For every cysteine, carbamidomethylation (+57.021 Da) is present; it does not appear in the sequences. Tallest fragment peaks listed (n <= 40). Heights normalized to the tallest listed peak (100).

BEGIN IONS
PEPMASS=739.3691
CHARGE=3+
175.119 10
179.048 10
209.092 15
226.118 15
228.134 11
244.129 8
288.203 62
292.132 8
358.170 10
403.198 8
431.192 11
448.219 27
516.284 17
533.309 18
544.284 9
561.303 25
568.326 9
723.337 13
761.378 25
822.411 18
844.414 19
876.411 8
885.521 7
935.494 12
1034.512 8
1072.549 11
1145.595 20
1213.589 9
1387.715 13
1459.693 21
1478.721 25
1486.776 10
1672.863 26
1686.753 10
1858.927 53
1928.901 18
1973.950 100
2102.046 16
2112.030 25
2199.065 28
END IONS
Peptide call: NKDGEWVLEIRDPSSSDLR 0.99
Elemental formula: C94H150N28O34; Precursor error: -0.7 ppm; Cleavages seen: 11 of 18; Protein: Uncharacterized protein (NEMVEDRAFT_v1g202596, A7RV52); Position in protein: 339-357; Observed mass: 2215.085 Da
Fragment ions:
175.119	y1
226.118	b2-NH3
244.129	int. KD
288.203	y2
358.170	b3
761.378	y7
876.411	y8
1145.595	y10
1387.715	y12
1486.776	y13
1672.863	y14
1858.927	y16
1928.901	b17
1973.950	y17
2102.046	y18

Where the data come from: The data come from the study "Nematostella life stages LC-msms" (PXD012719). The sample is from Nematostella vectensis. Proteolysis was carried out with trypsin. Instrument | Q Exactive. Fragment peaks have been charge-reduced to 1+ wherever their charge could be determined.